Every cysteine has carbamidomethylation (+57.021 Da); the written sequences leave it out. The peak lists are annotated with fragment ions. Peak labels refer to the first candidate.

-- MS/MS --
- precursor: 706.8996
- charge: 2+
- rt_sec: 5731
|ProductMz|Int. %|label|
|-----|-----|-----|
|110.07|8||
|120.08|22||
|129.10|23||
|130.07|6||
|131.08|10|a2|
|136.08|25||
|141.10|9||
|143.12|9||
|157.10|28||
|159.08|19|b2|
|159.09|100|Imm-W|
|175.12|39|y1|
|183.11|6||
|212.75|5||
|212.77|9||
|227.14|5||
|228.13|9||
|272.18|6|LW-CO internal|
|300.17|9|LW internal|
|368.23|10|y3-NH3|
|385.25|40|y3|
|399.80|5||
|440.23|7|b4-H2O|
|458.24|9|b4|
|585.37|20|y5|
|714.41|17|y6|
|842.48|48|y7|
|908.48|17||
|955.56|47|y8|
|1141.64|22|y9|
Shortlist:
  SALWLQESIPLR [99%]
Share of listed intensity explained: 68% | Precursor neutral mass: 1411.785 Da

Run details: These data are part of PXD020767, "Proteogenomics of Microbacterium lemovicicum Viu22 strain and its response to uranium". In terms of species, the sample is from Microbacterium sp. LEw-1055. Conditions of this sample: strain: Viu22. Digestion enzyme: trypsin. Data were collected on Q Exactive HF.